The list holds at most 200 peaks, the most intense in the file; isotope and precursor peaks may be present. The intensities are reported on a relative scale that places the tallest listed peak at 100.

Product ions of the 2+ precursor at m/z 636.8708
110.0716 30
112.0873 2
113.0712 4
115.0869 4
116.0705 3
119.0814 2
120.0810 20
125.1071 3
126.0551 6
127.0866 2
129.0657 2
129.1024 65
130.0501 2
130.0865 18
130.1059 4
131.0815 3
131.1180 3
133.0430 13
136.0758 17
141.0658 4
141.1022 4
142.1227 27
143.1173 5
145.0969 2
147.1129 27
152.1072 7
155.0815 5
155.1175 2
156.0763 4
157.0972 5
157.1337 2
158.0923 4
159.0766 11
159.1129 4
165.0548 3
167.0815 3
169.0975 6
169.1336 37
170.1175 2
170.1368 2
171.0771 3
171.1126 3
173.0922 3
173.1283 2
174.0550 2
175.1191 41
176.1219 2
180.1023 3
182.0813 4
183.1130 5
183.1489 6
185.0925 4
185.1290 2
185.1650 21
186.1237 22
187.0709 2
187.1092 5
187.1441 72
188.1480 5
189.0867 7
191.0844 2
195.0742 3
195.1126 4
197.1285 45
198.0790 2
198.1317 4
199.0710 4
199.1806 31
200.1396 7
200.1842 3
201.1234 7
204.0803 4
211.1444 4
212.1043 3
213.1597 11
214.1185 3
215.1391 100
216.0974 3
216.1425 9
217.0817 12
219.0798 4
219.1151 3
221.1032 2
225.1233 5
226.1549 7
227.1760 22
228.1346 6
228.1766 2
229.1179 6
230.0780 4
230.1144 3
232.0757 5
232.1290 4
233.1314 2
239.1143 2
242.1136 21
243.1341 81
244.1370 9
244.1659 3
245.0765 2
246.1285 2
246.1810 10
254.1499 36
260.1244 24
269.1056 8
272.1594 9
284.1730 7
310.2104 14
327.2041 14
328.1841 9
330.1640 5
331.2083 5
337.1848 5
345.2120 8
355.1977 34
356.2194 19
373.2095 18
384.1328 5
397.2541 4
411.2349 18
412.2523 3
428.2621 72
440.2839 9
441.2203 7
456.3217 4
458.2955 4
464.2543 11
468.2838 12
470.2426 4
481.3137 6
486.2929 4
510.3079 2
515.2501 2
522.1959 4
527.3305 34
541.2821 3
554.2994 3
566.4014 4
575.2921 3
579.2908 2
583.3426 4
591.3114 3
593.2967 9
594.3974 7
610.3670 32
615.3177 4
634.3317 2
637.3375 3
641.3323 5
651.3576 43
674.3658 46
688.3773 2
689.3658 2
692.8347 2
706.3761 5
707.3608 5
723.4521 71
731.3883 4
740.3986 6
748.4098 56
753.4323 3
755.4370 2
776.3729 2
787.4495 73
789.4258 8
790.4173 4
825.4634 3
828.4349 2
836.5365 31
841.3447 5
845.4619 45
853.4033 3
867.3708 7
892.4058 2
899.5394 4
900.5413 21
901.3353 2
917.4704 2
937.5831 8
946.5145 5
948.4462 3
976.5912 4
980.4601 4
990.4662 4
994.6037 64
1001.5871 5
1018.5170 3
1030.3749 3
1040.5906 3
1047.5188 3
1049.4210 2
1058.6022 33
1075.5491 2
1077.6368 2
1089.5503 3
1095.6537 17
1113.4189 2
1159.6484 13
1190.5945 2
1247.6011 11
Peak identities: 175.1191 y1 | 331.2083 y3 | 428.2621 y4 | 527.3305 y5 | 674.3658 y6 | 787.4495 y7 | 900.5413 y8 | 1001.5871 y9 | 1058.6022 y10 | 1159.6484 y11 | 215.1391 b2 | 272.1594 b3 | 373.2095 b4 | 486.2929 b5 | 158.0923 y1-17 | 411.2349 y4-17 | 510.3079 y5-17 | 610.3670 y6-64 | 723.4521 y7-64 | 836.5365 y8-64 | 937.5831 y9-64 | 994.6037 y10-64 | 1040.5906 y10-18 | 1095.6537 y11-64 | 197.1285 b2-18 | 254.1499 b3-18 | 355.1977 b4-18 | 468.2838 b5-18 | 187.1441 a2 | 244.1659 a3 | 345.2120 a4 | 458.2955 a5 | 242.1136 int(TGT-18) | 260.1244 int(TGT) | 112.0873 immonium R-17 | 176.1219 y1 isotope | 188.1480 a2 isotope | 198.1317 b2-18 isotope | 216.1425 b2 isotope
Call: ITGTILM[Oxidation]VPGVR (very high, 99%)
Chemical formula: C56H101N15O16S
Calculated monoisotopic mass: 1271.7271 Da
Mass error: -0.1 ppm
Matched intensity: 45%
Bond coverage: 10 of 11
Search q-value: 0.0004
Order not fixed by the main ion series: G10-V11

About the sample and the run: Species in the dataset: Spodoptera frugiperda and Trichoplusia ni. The sample: strain: Sf21; material: cells; extract: tryptic peptides, high pH reversed-phase prefractionated; method: MaxQuant Andromeda peak list, HCD FTMS. Digestion was done with trypsin. Fragment peaks have been charge-reduced to 1+ wherever their charge could be determined.